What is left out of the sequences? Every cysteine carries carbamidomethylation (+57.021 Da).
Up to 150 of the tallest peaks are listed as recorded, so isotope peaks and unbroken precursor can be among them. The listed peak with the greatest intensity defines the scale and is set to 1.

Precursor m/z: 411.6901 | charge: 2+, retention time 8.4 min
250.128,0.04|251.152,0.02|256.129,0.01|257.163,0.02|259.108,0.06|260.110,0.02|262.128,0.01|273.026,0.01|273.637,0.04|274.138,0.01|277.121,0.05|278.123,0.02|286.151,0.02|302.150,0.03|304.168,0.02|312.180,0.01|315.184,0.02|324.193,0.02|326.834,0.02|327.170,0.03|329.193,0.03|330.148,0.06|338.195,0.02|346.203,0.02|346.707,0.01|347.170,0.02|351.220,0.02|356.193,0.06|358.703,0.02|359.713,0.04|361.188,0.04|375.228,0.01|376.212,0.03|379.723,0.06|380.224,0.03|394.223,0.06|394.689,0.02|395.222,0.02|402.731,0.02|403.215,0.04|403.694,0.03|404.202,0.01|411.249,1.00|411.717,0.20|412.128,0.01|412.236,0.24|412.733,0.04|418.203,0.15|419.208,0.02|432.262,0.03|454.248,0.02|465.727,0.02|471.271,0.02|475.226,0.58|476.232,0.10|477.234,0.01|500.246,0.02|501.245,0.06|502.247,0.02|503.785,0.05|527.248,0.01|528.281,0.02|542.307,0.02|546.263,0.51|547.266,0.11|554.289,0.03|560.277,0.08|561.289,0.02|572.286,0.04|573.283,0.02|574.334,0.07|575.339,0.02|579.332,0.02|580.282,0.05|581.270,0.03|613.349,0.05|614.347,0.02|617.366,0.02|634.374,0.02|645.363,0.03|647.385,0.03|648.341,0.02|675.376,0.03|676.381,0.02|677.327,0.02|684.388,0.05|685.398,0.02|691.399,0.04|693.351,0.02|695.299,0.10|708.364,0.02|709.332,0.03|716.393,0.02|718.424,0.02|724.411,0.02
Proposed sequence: EFAGGEGR 99%
Elemental formula: C34H51N11O13; Calculated mass: 821.3668 Da; Explained intensity: 34%; Protein match: DNA-directed RNA polymerase subunit beta' (rpoC, Q1D7U2); Position in protein: 519-526; Species: Myxococcus xanthus; Measured neutral mass: 821.366 Da; Stretches of unproven order: E6-R8
Fragment matches: 259.108 -> b2-H2O, 260.110 -> b2-H2O iso1, 273.637 -> y6++, 274.138 -> y6++ iso1, 277.121 -> b2, 278.123 -> b2 iso1, 330.148 -> b3-H2O, 347.170 -> y7++, 361.188 -> y3, 418.203 -> y4, 419.208 -> y4 iso1, 475.226 -> y5, 476.232 -> y5 iso1, 477.234 -> y5 iso2, 546.263 -> y6, 547.266 -> y6 iso1

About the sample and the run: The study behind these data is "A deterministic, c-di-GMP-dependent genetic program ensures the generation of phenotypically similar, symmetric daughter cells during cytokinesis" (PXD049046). In terms of species, the sample is from Myxococcus xanthus. Recorded for this sample: material: cells; treatment: biotin 100 µM and cephalexin 35 µg/ml; time: 4 h; medium: 1% CTT liquid medium; extract: streptavidin enrichment of biotinylated proteins, on-bead tryptic digest. Proteins were digested with trypsin. For these measurements the instrument was Orbitrap Exploris 480 and fragmentation was done by HCD.